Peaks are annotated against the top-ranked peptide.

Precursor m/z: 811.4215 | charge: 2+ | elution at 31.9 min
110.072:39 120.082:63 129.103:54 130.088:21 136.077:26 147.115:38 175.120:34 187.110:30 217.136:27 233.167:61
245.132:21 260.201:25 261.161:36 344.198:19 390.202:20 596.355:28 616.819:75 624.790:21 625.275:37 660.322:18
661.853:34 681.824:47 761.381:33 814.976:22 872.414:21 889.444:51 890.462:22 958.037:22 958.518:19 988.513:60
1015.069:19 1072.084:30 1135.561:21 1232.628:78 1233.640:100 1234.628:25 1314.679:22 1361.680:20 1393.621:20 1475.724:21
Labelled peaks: 120.082 Imm-F; 175.120 y1; 233.167 a2; 261.161 b2; 344.198 internal PFV; 390.202 b3; 616.819 y11 2+; 660.322 y6; 761.381 y7; 872.414 y8-NH3; 889.444 y8; 988.513 y9; 1135.561 y10; 1232.628 y11; 1233.640 y11 13C; 1361.680 y12
Assignment: IFEPFVQTEDAVAR
Confidence: near certain
Mods: none
Molecular formula: C74H112N18O23
Precursor mass error: +8.4 ppm
Bond coverage: 8 of 13
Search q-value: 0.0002
Neutral mass: 1620.828 Da

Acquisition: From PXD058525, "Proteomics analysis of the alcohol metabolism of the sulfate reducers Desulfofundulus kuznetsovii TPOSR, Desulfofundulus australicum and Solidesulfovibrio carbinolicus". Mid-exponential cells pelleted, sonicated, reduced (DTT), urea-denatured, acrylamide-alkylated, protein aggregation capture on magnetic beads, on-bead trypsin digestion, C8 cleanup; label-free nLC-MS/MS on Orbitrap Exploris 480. The sample: material: cells; genotype: wild type; treatment: electron donor: ethanol; dose: 20 mM; medium: sulfate basal medium with cobalt and vitamin B12; time: mid-exponential phase. Enzyme used for proteolysis: trypsin. These are HCD spectra acquired on Orbitrap Exploris 480.